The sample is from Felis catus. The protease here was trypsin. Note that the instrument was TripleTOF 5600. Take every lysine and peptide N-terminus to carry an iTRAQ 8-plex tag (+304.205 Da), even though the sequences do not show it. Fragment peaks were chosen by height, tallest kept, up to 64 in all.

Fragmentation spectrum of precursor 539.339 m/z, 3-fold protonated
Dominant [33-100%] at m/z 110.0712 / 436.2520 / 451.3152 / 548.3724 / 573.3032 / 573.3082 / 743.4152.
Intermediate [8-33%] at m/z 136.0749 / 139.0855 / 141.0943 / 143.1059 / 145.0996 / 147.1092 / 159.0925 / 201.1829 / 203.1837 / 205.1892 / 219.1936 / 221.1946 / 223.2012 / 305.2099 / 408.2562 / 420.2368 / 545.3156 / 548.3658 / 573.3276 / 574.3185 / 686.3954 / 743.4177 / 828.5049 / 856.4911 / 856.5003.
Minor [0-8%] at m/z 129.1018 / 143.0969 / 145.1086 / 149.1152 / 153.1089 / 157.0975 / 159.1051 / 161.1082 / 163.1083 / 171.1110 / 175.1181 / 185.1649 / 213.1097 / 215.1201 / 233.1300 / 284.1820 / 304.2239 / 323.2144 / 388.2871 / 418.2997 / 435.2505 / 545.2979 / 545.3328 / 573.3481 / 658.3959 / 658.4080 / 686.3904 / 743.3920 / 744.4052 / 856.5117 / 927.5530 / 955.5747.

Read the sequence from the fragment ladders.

For precursor m/z 539.339 and charge 3+: neutral mass 1614.995 Da.

b-ion series, N-terminus onward, starting at 1.007 (a proton):
b1 436.2520: +435.2447 = M with the terminal +304.21
b2 573.3082: +137.0562 = H
b3 686.3954: +113.0872 = L/I
b4 743.4177: +57.0223 = G
b5 856.5003: +113.0826 = L/I
b6 955.5747: +99.0744 = V
Remainder from the last b ion to MH+ minus water: 642.42 = a gap of unknown composition

Partial sequence: MHLGLV<642.42>. Leu and Ile weigh the same, so both are written L.

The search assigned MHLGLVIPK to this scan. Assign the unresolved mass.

642.42 Da is IPK[iTRAQ8plex], whose residues add up to 642.437.
Whole peptide: calculated 1615.010 Da, measured 1614.995.

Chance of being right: 90%
Assigned peaks: 110.0712: H immonium | 171.1110: int LG | 305.2099: tag ion | 408.2562: a1 | 436.2520: b1 | 451.3152: y1 | 545.3156: a2 | 548.3724: y2 | 573.3082: b2 | 658.3959: a3 | 686.3954: b3 | 743.4177: b4 | 828.5049: a5 | 856.5003: b5 | 955.5747: b6